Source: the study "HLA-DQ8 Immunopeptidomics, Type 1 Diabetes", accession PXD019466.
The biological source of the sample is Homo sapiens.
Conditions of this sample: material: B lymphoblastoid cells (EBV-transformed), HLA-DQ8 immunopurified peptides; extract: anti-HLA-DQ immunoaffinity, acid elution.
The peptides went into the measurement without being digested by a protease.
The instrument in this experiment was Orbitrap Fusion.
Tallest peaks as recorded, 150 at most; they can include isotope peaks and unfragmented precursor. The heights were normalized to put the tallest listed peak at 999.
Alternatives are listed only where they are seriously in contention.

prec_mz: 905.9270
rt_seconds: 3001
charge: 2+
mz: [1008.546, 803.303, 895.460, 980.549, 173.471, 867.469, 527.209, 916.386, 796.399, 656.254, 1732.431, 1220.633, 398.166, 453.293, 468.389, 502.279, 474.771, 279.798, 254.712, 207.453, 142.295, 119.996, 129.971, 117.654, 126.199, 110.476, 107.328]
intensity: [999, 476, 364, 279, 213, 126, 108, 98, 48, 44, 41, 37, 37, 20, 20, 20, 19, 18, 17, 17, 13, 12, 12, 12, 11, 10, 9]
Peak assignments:
- 803.303: y7
- 916.386: y8 +I
- 796.399: b7
- 895.460: b8 +V
- 1008.546: b9 +I
- 1220.633: b11 +PD
- 867.469: a8
- 980.549: a9
- 398.166: int. PDGQ
- 527.209: int. PDGQE
- 656.254: int. PDGQEE
Leading candidate: GPERDQLVIPDGQEEE (fairly confident, 90%)
Modifications: none
Elemental formula: C75H119N21O31
Calculated mass: 1809.8381 Da
Matched intensity: 85%
Bonds covered: 4 of 15
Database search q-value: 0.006
From protein: Golgi membrane protein 1 (GOLM1, Q8NBJ4)
Residues the ladder does not order: G1-L7, P10-D11, G12-E16